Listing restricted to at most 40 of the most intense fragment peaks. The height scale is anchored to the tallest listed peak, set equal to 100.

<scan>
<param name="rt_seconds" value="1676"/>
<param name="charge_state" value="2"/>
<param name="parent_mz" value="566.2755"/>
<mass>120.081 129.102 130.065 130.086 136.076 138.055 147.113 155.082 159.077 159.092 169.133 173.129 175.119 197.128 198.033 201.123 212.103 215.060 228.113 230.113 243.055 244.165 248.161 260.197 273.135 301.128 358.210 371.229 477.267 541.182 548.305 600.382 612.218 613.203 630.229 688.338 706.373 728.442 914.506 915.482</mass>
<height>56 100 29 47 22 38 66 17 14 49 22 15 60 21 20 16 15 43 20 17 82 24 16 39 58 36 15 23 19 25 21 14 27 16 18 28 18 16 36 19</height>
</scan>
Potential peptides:
#1 QEQEDLELK	90%
Modified residues: none; Formula: C47H78N12O20; Theoretical neutral mass: 1130.5455 Da; Precursor error: -8.0 ppm; Matched intensity: 28%; Organism: Homo sapiens; Measured neutral mass: 1130.536 Da
Assignments:
m/z 147.11: y1
m/z 260.20: y2
m/z 630.23: b5
m/z 129.10: y1-H2O
m/z 130.09: y1-NH3
m/z 371.23: y3-H2O
m/z 612.22: b5-H2O
m/z 613.20: b5-NH3
m/z 230.11: a2

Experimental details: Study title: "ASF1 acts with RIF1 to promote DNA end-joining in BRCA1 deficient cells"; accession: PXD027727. Source organism: Homo sapiens. Digestion enzyme: trypsin. Instrument: Q Exactive HF (fragmentation by HCD).